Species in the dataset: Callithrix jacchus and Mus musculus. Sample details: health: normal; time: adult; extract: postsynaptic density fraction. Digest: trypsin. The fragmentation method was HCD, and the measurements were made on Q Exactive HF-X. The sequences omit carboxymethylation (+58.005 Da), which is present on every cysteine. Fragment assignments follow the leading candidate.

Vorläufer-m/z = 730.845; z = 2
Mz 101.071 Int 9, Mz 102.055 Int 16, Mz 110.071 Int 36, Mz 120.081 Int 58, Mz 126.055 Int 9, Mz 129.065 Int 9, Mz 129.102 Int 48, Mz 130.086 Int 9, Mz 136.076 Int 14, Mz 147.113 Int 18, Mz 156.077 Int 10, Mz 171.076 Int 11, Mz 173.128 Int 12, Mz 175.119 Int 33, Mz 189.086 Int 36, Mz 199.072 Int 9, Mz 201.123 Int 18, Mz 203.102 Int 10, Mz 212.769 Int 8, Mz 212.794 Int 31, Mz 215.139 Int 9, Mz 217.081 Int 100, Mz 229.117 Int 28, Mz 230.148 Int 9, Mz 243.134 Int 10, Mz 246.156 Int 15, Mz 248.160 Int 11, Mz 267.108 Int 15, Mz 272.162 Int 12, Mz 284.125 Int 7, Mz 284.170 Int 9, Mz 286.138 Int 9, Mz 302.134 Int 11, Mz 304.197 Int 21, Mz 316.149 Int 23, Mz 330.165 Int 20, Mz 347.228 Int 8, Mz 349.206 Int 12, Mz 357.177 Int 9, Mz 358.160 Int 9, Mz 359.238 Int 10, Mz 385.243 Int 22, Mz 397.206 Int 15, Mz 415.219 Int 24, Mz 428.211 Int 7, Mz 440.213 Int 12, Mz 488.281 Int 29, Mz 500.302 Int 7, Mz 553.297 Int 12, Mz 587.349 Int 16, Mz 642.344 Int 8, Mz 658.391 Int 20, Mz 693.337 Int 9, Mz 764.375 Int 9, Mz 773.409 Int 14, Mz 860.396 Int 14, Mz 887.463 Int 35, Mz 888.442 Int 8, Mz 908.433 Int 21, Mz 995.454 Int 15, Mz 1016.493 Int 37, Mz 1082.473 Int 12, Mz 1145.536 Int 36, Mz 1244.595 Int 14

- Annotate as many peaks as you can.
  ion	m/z
y1	175.119
y2	246.156
y3	359.238
y4	488.281
y5	587.349
y6	658.391
y7	773.409
y8	887.463
y9	1016.493
y10	1145.536
y11	1244.595
b2	217.081
b3	316.149
b2-H2O	199.072
a2	189.086
internal DAV	286.138
internal EVE	358.160
immonium E	102.055

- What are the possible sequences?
  SEVEENDAVEIAR
Confidence: 99%
Competing matches: none